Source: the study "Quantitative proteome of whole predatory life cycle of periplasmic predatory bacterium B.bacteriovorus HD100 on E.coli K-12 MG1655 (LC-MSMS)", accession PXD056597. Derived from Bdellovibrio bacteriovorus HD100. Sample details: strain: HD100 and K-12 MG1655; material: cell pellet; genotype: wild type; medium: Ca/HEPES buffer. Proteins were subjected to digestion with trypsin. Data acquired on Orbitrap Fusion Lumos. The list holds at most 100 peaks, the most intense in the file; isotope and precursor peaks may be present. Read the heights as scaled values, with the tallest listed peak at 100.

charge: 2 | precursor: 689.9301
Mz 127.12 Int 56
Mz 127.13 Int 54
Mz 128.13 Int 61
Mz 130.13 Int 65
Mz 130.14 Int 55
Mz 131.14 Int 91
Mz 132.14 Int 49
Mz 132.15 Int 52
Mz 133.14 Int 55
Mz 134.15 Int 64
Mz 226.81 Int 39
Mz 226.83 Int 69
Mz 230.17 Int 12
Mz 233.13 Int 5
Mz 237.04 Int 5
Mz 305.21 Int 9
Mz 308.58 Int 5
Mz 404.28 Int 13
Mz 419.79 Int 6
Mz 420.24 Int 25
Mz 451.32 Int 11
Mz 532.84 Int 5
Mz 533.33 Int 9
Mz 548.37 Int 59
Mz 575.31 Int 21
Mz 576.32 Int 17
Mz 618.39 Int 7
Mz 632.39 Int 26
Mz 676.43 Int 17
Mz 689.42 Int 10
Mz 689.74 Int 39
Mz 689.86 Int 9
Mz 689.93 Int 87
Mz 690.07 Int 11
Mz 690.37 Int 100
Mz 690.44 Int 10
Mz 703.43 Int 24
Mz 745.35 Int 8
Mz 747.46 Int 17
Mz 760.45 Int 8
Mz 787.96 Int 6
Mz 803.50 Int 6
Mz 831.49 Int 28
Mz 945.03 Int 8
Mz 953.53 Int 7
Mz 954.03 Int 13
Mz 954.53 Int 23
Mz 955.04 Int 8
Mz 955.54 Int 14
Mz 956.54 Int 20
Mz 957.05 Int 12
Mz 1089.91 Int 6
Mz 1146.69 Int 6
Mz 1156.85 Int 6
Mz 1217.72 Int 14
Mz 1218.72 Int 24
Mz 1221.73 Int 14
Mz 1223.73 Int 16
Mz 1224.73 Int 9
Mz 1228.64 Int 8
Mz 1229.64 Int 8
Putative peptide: [TMTpro]-DLVAGAPK[TMTpro]
Estimated confidence: firm
Elemental formula: C50[13C]14H109N11[15N]4O17
Cleavages seen: 7 of 7
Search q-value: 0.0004
Source protein: Cell shape-determining protein MreB (mreB, Q6MR84)
Protein's organism: Bdellovibrio bacteriovorus
Peak labels:
tag reporter: 127.12
tag reporter: 127.13
tag reporter: 128.13
tag reporter: 130.13
tag reporter: 130.14
tag reporter: 131.14
tag reporter: 132.14
tag reporter: 132.15
tag reporter: 133.14
tag reporter: 134.15
intact tag: 305.21
b1: 420.24
y1: 451.32
b2: 533.33
y2: 548.37
b3: 632.39
y4: 676.43
p^2+: 689.93
p^2+ 13C: 690.44
b4: 703.43
y5: 747.46
b5: 760.45
a6: 803.50
b6: 831.49